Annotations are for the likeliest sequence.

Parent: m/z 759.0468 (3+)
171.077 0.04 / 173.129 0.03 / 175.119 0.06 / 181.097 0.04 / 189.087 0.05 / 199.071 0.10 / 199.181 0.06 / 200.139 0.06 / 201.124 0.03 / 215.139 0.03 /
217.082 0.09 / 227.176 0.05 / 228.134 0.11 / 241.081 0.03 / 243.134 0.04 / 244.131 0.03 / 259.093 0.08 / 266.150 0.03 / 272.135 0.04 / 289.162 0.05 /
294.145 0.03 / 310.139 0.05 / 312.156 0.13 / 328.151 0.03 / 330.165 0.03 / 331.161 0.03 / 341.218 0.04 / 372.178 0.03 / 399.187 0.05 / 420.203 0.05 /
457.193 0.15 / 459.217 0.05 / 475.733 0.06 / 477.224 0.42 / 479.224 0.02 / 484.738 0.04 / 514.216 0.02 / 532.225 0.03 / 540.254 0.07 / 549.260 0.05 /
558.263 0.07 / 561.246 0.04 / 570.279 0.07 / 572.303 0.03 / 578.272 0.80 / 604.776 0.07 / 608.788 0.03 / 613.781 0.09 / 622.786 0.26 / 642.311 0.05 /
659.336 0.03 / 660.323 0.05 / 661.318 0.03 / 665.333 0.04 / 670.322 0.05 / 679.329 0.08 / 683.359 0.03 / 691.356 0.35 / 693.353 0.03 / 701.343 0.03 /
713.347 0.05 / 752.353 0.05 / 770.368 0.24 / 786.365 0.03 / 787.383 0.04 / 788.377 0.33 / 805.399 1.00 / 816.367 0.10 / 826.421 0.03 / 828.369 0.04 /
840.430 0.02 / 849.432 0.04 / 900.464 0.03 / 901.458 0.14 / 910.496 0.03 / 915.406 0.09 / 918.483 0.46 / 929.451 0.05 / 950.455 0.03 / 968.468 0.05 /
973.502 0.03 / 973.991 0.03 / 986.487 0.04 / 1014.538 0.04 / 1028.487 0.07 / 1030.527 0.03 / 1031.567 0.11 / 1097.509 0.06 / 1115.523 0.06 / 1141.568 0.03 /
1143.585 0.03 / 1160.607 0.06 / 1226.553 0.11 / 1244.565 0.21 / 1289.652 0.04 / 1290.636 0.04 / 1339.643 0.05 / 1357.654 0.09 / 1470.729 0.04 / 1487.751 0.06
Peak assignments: y1 at 175.119; y2 at 289.162; y3 at 420.203; y4 at 477.224; y5 at 578.272; y6 at 691.356; y7 at 805.399; y8 at 918.483; y9 at 1031.567; y10 at 1160.607; y11 at 1289.652; y13 at 1487.751; b2 at 217.082; b3 at 330.165; b5 at 532.225; b6 at 660.323; b7 at 788.377; b9 at 986.487; b10 at 1115.523; b10²⁺ at 558.263; b11 at 1244.565; b11²⁺ at 622.786; b12 at 1357.654; b12²⁺ at 679.329; b13 at 1470.729; b15²⁺ at 849.432; y2-NH3 at 272.135; y4-H2O at 459.217; y5-NH3 at 561.246; y7-H2O at 787.383; y8-H2O at 900.464; y8-NH3 at 901.458; y9-NH3 at 1014.538; y10-NH3 at 1143.585; b2-H2O at 199.071; b3-H2O at 312.156; b4-H2O at 399.187; b5-H2O at 514.216; b6-H2O at 642.311; b7-H2O at 770.368; b9-H2O at 968.468; b9-H2O²⁺ at 484.738; b10-H2O at 1097.509; b10-H2O²⁺ at 549.260; b11-H2O at 1226.553; b11-H2O²⁺ at 613.781; b12-H2O at 1339.643; b12-H2O²⁺ at 670.322; b15-H2O²⁺ at 840.430; a2 at 189.087; int. SL-CO at 173.129; int. LL-CO at 199.181; int. LN-CO at 200.139; int. SL at 201.124; int. LT at 215.139; int. LL at 227.176; int. LN at 228.134; int. EE-H2O at 241.081; int. EL at 243.134; int. DK at 244.131; int. EE at 259.093; int. PTE-H2O at 310.139; int. PTE at 328.151; int. SDK at 331.161; int. LLN at 341.218; int. EEL at 372.178; int. PTEE at 457.193; int. PTEEL at 570.279; int. PTEELL at 683.359; b6 13C at 661.318; y11 13C at 1290.636
Best candidate: ESLSDKQPTEELLNLTGMNR
Match probability: 99%
Not ruled out: none close
PTMs: none
Precursor mass error: +1.1 ppm
Matched intensity: 86%
Bond coverage: 16 of 19
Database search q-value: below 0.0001
Protein: Transcription termination/antitermination protein NusA (nusA, A0A6L9JKR9)
Species: Photorhabdus laumondii
Measured neutral mass: 2274.119 Da

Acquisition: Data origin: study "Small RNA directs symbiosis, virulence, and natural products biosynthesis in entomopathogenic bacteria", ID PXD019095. Origin (species): Photorhabdus laumondii. Proteins were digested with trypsin. Tandem mass spectra were obtained on Q Exactive.